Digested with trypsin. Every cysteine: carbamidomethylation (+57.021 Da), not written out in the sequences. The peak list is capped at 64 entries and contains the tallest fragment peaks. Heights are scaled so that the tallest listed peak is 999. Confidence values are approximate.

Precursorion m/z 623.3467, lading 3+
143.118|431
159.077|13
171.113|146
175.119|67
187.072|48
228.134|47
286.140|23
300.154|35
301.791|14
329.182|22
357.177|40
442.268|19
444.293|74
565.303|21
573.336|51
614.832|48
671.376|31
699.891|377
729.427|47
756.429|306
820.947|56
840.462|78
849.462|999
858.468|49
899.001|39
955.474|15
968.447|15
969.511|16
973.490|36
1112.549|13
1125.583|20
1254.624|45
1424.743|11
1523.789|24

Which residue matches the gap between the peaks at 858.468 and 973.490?
gap=115.022; residue=aspartate (D); residue mass=115.027

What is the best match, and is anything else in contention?
AVGELGLVRDEGVEGLVR
Confidence in the match: 99%
Other candidates: none

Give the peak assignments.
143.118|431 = a(2)
159.077|13 = int(GE-28)
171.113|146 = b(2)
175.119|67 = y(1)
187.072|48 = int(GE)
228.134|47 = b(3)
286.140|23 = int(VGE)
300.154|35 = int(GEL)
301.791|14 = none
329.182|22 = a(4)
357.177|40 = b(4)
442.268|19 = none
444.293|74 = y(4)
565.303|21 = y(10)^2+
573.336|51 = y(5)
614.832|48 = y(11)^2+
671.376|31 = y(12)^2+
699.891|377 = y(13)^2+
729.427|47 = y(7)
756.429|306 = y(14)^2+
820.947|56 = y(15)^2+
840.462|78 = y(8)-18
849.462|999 = y(16)^2+
858.468|49 = y(8)
899.001|39 = y(17)^2+
955.474|15 = y(9)-18
968.447|15 = none
969.511|16 = none
973.490|36 = y(9)
1112.549|13 = none
1125.583|20 = none
1254.624|45 = none
1424.743|11 = b(14)
1523.789|24 = none

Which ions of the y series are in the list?
y1, y4, y5, y7, y8, y9, y10, y11, y12, y13, y14, y15, y16 and y17.

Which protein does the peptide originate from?
NAD-dependent epimerase/dehydratase domain-containing protein (SMACR_09186, A0A8S8ZFX3), residues 318 to 335.